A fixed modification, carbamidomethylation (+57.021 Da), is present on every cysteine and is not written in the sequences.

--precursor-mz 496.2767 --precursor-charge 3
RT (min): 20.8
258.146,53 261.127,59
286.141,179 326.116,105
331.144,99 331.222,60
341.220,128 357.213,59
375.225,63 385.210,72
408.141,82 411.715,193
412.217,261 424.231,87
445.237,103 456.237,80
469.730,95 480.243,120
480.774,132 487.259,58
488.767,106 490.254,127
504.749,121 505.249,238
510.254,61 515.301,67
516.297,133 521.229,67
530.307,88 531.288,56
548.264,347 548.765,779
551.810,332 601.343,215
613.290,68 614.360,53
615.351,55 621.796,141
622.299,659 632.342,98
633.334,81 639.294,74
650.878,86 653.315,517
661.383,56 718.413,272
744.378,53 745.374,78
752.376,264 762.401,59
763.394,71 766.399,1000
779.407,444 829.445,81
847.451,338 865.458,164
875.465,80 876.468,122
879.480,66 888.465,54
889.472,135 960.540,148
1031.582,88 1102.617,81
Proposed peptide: DAVVAKSGDATLAIR (doubtful)
Precursor neutral mass: 1485.808 Da
Explained peaks:
258.146,53(a3) 261.127,59(?)
286.141,179(b3) 326.116,105(?)
331.144,99(?) 331.222,60(?)
341.220,128(?) 357.213,59(a4)
375.225,63(?) 385.210,72(b4)
408.141,82(?) 411.715,193(?)
412.217,261(?) 424.231,87(?)
445.237,103(?) 456.237,80(b5)
469.730,95(?) 480.243,120(?)
480.774,132(?) 487.259,58(?)
488.767,106(?) 490.254,127(?)
504.749,121(?) 505.249,238(?)
510.254,61(?) 515.301,67(?)
516.297,133(y10(2+)) 521.229,67(?)
530.307,88(?) 531.288,56(?)
548.264,347(?) 548.765,779(?)
551.810,332(y11(2+)) 601.343,215(y12(2+))
613.290,68(?) 614.360,53(?)
615.351,55(?) 621.796,141(?)
622.299,659(?) 632.342,98(?)
633.334,81(?) 639.294,74(?)
650.878,86(y13(2+)) 653.315,517(?)
661.383,56(?) 718.413,272(?)
744.378,53(?) 745.374,78(?)
752.376,264(?) 762.401,59(?)
763.394,71(?) 766.399,1000(?)
779.407,444(?) 829.445,81(?)
847.451,338(?) 865.458,164(?)
875.465,80(?) 876.468,122(?)
879.480,66(?) 888.465,54(?)
889.472,135(?) 960.540,148(?)
1031.582,88(y10) 1102.617,81(y11)

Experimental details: The sample is from Myxococcus xanthus DK 1622. Conditions of this sample: strain: DK1622 background; material: cells. Cleaved with trypsin. Peptides were fragmented with HCD and the spectra were recorded on Orbitrap Exploris 480.